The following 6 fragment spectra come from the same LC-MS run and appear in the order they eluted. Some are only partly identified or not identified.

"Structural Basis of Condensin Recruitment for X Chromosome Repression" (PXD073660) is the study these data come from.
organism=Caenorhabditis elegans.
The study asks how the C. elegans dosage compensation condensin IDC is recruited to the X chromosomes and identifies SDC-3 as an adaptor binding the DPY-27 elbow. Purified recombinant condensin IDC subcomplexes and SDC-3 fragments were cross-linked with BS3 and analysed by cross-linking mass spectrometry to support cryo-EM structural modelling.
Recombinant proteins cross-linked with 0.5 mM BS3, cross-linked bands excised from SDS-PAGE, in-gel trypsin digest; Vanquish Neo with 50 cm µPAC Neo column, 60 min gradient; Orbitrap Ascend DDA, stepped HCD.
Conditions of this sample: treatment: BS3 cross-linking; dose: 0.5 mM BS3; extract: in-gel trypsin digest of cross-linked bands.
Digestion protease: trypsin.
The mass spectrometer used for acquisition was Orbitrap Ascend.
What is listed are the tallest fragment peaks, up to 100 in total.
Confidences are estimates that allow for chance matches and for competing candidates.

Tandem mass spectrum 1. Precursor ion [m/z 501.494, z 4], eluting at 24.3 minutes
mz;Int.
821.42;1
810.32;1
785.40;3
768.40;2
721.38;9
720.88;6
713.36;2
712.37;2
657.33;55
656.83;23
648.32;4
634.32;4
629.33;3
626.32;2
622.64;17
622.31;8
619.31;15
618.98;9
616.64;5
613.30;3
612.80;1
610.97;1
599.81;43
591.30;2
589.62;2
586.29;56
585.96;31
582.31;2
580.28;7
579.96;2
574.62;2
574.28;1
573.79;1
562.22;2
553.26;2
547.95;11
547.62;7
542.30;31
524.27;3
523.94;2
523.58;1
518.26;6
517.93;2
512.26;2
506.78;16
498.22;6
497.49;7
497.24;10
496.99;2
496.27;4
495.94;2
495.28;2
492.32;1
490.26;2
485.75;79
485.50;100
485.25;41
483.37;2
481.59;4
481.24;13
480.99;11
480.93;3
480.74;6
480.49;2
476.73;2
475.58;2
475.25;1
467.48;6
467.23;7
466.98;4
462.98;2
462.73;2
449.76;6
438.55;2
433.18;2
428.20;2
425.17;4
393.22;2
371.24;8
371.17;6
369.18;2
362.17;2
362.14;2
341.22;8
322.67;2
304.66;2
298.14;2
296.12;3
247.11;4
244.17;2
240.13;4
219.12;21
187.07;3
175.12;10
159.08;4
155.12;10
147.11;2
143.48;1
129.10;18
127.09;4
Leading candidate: M(ox)VDAEKN(deam)DANIREEPVR
Chance of being right: 0.85
Close rivals: M(ox)VDAEKNDANIREEPVR at M+1 (prob. 0.15)
The 1 Da shift has two readings: isotope or deamidation.
Monoisotopic mass: 2001.9426 Da; Backbone bonds with an ion: 14 of 16; Species: Caenorhabditis elegans; Order not fixed by the main ion series: P15-V16
Peak labels under the best match: 175.12 y1, 219.12 a2, 247.11 b2, 298.14 b3-CH4SO, 362.14 b3, 369.18 b4-CH4SO, 371.24 y3, 393.22 y6^2+, 433.18 b4, 438.55 y11^3+, 449.76 y7^2+, 485.50 parent-CH4SO^4+, 485.75 parent-CH4SO^4+ M+1, 496.99 parent-H2O^4+, 497.24 parent-NH3^4+, 497.49 parent-NH3^4+ M+1, 498.22 b5-CH4SO, 506.78 y8^2+, 524.27 y13^3+, 542.30 y9^2+, 547.95 y14^3+, 562.22 b5, 586.29 y15^3+, 591.30 y10-NH3^2+, 599.81 y10^2+, 619.31 y16^3+, 626.32 b6-CH4SO, 629.33 y5, 648.32 y11-H2O^2+, 657.33 y11^2+, 712.37 y12-H2O^2+, 721.38 y12^2+, 768.40 y6-NH3, 821.42 y14^2+

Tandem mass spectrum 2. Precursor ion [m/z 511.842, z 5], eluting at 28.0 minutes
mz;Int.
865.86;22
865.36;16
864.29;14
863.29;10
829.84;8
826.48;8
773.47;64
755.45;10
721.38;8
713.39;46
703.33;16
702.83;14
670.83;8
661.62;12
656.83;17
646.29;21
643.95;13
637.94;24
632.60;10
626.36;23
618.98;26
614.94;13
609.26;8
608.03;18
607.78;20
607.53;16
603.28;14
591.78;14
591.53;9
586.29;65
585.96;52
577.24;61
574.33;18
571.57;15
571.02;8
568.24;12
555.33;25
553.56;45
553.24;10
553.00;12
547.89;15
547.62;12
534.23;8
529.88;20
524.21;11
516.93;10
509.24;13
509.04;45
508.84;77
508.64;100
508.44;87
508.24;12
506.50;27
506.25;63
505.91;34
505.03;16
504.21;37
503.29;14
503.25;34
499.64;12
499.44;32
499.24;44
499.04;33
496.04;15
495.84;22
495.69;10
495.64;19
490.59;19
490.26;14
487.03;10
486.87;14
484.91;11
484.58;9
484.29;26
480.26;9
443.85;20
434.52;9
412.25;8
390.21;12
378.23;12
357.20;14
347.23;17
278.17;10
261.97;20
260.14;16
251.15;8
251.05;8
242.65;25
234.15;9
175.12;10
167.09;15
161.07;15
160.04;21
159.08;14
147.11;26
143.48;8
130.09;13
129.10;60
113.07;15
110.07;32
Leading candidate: KM(ox)EESRDDQH(cam)EEAALSAAHLSK
Chance of being right: 0.40
Close rivals: KM(ox)EESRDDQHE(cam)EAALSAAHLSK (prob. 0.15); KM(ox)EESRDDQHEE(cam)AALSAAHLSK (prob. 0.15)
Same sequence; the site is what is uncertain.
Peak labels under the best match: 110.07 Imm-H, 129.10 y1-H2O, 130.09 y1-NH3, 147.11 y1, 234.15 y2, 242.65 y4^2+, 278.17 y5^2+, 347.23 y3, 357.20 y7^2+, 443.85 b10^3+, 484.29 y4, 486.87 b11^3+, 495.69 b8-NH3^2+, 499.04 parent-CH4SO^5+, 499.24 parent-CH4SO^5+ M+1, 499.44 parent-CH4SO^5+ M+2, 499.64 parent-CH4SO^5+ M+3, 504.21 b8^2+, 508.24 parent-H2O^5+, 508.44 parent-NH3^5+, 508.64 parent-NH3^5+ M+1, 508.84 parent-NH3^5+ M+2, 509.04 parent-NH3^5+ M+3, 516.93 y14^3+, 524.21 int. H(cam)EEA, 529.88 b12^3+, 534.23 b4, 553.56 b13^3+, 555.33 y5, 568.24 b9^2+, 577.24 b14^3+, 614.94 b15^3+, 626.36 y6, 643.95 b16^3+, 713.39 y7, 826.48 y8, 829.84 b13^2+, 865.36 b14^2+, 865.86 b14^2+ M+1

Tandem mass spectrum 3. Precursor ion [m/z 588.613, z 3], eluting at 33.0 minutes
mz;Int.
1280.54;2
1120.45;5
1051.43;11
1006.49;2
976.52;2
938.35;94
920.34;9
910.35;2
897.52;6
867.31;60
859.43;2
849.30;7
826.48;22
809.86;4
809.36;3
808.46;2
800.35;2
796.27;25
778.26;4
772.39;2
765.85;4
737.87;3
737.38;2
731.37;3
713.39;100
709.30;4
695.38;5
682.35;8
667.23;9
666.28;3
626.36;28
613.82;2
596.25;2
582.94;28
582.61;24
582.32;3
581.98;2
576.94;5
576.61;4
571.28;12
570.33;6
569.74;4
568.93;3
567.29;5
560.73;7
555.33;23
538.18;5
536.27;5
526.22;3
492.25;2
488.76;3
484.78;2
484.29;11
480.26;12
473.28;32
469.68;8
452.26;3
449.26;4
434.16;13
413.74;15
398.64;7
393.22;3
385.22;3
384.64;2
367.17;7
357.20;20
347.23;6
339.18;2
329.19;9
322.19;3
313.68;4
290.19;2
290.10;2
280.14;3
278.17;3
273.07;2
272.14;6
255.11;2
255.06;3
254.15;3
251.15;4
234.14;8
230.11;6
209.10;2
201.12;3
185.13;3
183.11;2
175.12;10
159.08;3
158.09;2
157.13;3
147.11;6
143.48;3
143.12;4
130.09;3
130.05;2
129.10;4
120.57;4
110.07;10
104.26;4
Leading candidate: (ac)-DDQHEEAALSAAHLSK
Chance of being right: 0.85
Close rivals: none close
Monoisotopic mass: 1762.8122 Da; Backbone bonds with an ion: 15 of 15; Species: Caenorhabditis elegans; Order not fixed by the main ion series: none
Peak labels: 110.07 Imm-H, 129.10 y1-H2O, 130.05 a1, 130.09 y1-NH3, 147.11 y1, 157.13 int. AL-CO, 159.08 int. SA, 183.11 int. LS-H2O, 185.13 int. AL, 201.12 int. LS, 209.10 int. AH, 230.11 int. SAA, 234.14 y2, 251.15 int. HL, 255.06 b2-H2O, 273.07 b2, 278.17 y5^2+, 280.14 int. AAH, 313.68 y6^2+, 322.19 int. AHL, 347.23 y3, 357.20 y7^2+, 367.17 int. SAAH, 393.22 int. AAHL, 398.64 b6^2+, 413.74 y8^2+, 434.16 b7^2+, 449.26 y9^2+, 469.68 b8^2+, 484.29 y4, 484.78 y10^2+, 526.22 b9^2+, 536.27 y15^3+, 555.33 y5, 560.73 b10-H2O^2+, 569.74 b10^2+, 582.61 parent-H2O^3+, 582.94 parent-NH3^3+, 596.25 b11-H2O^2+, 613.82 y12^2+, 626.36 y6, 667.23 b5, 682.35 y13^2+, 695.38 y7-H2O, 709.30 b13^2+, 713.39 y7, 737.38 y14-H2O^2+, 737.87 y14-NH3^2+, 765.85 b14^2+, 778.26 b6-H2O, 796.27 b6, 800.35 b15-H2O^2+, 808.46 y8-H2O, 809.36 b15^2+, 809.86 b15^2+ M+1, 826.48 y8, 849.30 b7-H2O, 867.31 b7, 897.52 y9, 910.35 a8, 920.34 b8-H2O, 938.35 b8, 1051.43 b9, 1120.45 b10-H2O, 1280.54 b12

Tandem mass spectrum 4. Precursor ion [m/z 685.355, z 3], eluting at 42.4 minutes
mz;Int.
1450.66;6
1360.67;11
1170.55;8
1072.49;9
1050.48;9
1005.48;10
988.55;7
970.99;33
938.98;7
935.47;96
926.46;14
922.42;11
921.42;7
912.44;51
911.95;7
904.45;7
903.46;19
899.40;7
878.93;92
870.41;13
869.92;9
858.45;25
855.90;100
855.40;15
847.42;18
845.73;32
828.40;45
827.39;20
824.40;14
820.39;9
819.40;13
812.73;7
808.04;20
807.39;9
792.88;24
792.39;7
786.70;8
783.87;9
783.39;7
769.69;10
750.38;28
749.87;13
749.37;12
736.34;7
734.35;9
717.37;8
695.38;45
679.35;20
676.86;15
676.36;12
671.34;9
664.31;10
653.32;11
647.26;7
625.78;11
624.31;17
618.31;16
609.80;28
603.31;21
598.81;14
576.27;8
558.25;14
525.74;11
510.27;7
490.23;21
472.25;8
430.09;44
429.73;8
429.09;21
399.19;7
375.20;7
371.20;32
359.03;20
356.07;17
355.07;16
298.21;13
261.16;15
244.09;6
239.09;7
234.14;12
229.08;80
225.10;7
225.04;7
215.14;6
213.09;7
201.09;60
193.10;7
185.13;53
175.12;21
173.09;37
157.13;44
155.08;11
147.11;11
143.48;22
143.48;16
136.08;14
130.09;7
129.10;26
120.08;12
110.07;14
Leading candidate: unknown

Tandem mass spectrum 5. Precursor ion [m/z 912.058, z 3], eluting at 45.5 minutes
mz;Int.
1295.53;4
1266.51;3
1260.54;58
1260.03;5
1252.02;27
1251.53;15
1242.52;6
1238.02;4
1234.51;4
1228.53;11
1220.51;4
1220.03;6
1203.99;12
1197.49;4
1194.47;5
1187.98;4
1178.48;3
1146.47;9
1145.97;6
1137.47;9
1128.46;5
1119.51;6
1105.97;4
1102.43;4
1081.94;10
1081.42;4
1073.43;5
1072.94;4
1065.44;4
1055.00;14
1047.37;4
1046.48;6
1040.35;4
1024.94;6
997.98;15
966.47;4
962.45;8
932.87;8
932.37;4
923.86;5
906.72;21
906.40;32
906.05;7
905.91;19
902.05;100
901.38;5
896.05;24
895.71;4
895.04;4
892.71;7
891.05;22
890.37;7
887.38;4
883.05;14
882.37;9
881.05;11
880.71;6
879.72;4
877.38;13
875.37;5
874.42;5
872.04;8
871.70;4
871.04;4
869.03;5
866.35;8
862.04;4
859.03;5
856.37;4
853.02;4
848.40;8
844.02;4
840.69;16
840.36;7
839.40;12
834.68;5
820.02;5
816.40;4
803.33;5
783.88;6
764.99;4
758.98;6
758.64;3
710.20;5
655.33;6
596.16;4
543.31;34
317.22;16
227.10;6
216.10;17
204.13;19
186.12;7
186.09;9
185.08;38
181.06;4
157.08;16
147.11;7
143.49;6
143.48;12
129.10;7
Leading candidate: SQLDENAIDEQESYRNM(ox)VPEIGK with an iron(III) ion in place of three protons (+52.911 Da); the site is not settled
Chance of being right: 0.90
Close rivals: none close
Species: Caenorhabditis elegans
Peak labels: 129.10 y1-H2O, 147.11 y1, 186.12 y2-H2O, 204.13 y2, 216.10 b2, 317.22 y3, 543.31 y5, 655.33 y11^2+, 783.88 y13^2+, 816.40 y14-CH4SO^2+, 839.40 y14-H2O^2+, 840.36 y21^3+, 840.69 y21^3+ M+1, 848.40 y14^2+, 883.05 y22^3+, 905.91 y15^2+, 906.05 parent-H2O^3+, 962.45 y16^2+, 997.98 y17^2+, 1046.48 y18-NH3^2+, 1055.00 y18^2+, 1137.47 y19-NH3^2+, 1145.97 y19^2+, 1146.47 y19^2+ M+1, 1194.47 y20-H2O^2+, 1251.53 y21-NH3^2+, 1252.02 y21-NH3^2+ M+1, 1260.03 y21^2+

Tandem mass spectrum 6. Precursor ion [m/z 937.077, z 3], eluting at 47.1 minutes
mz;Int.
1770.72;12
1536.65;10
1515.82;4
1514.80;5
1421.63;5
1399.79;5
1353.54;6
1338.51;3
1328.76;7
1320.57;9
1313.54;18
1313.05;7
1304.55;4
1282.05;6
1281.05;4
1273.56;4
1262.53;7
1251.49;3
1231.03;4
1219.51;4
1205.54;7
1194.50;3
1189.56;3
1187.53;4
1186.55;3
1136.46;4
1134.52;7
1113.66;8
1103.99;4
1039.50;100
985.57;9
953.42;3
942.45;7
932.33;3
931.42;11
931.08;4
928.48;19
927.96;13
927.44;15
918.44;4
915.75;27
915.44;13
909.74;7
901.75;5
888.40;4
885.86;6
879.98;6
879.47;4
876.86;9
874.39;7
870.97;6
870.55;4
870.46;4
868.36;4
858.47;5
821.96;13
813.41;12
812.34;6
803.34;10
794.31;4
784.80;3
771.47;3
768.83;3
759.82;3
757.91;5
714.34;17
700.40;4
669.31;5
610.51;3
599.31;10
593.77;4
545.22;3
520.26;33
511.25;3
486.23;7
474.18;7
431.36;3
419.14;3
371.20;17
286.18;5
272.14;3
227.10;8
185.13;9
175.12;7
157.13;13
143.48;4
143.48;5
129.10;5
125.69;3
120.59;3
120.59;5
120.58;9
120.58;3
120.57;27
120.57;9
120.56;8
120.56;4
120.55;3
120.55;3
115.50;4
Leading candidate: ALTSDDDRPYADTDSM(ox)PEVDLDVD(-h2o)R
Chance of being right: 0.90
Close rivals: none close
Monoisotopic mass: 2808.2032 Da; Backbone bonds with an ion: 19 of 24; Species: Caenorhabditis elegans; Order not fixed by the main ion series: A1-L2, S4-D6, D7-R8, P9-Y10
Peak labels: 157.13 a2, 175.12 y1, 185.13 b2, 227.10 int. PE, 272.14 y2, 286.18 b3, 371.20 y3, 419.14 int. TSDD, 486.23 y4, 511.25 y9-H2O^2+, 520.26 y9^2+, 593.77 y10^2+, 599.31 y5, 669.31 int. PEVDLD, 714.34 y6, 759.82 b14-H2O^2+, 768.83 b14^2+, 803.34 b15-H2O^2+, 812.34 b15^2+, 813.41 y7, 874.39 b8, 876.86 b16-H2O^2+, 885.86 b16^2+, 931.08 parent-H2O^3+, 931.42 parent-H2O^3+ M+1, 942.45 y8, 953.42 b9-H2O, 1039.50 y9, 1103.99 y19^2+, 1134.52 b10, 1186.55 y10, 1187.53 b11-H2O, 1205.54 b11, 1262.53 y22^2+, 1281.05 y23-CH4SO^2+, 1304.55 y23-NH3^2+, 1313.05 y23^2+, 1313.54 y23^2+ M+1, 1320.57 b12, 1421.63 b13, 1536.65 b14, 1770.72 b16